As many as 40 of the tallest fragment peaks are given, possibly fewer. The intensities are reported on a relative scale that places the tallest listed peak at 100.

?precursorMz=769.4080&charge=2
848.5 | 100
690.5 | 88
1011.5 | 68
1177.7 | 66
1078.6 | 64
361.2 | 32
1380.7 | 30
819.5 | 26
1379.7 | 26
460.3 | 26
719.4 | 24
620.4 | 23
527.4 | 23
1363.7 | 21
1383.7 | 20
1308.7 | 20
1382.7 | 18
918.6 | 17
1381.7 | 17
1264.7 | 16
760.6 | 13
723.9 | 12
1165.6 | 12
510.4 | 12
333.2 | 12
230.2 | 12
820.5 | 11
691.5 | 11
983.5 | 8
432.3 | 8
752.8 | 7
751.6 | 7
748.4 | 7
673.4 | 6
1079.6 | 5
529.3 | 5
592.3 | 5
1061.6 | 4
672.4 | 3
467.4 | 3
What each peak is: 848.5 [b5], 690.5 [y6], 1011.5 [b6], 1177.7 [y10], 1078.6 [y9], 361.2 [b1], 819.5 [y7], 460.3 [b2], 719.4 [b4], 620.4 [b3], 527.4 [y5], 1363.7 [b10], 918.6 [y8], 1264.7 [b9], 760.6 [precursor-H2O^2+], 1165.6 [b8], 510.4 [y5-NH3], 333.2 [a1], 820.5 [y7 13C], 983.5 [a6], 432.3 [a2], 673.4 [y6-NH3], 1079.6 [y9 13C], 592.3 [a3], 1061.6 [y9-NH3], 672.4 [y6-H2O]
Rank 1: (tmt)-MVC(cam)VEYPGVVR
Posterior probability: 99%
Close rivals: none
Monoisotopic mass: 1536.7995 Da; Precursor mass error: +1.2 ppm; From protein: General transcription factor 3C polypeptide 5 (GTF3C5, Q9Y5Q8); Taxon: Homo sapiens; Measured neutral mass: 1536.801 Da

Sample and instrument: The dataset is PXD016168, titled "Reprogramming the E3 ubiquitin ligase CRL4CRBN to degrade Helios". This one is from Homo sapiens. Protease for the digest: trypsin. Data were collected with CID fragmentation on Orbitrap Fusion Lumos. Fragment tolerance: 0.5 m/z.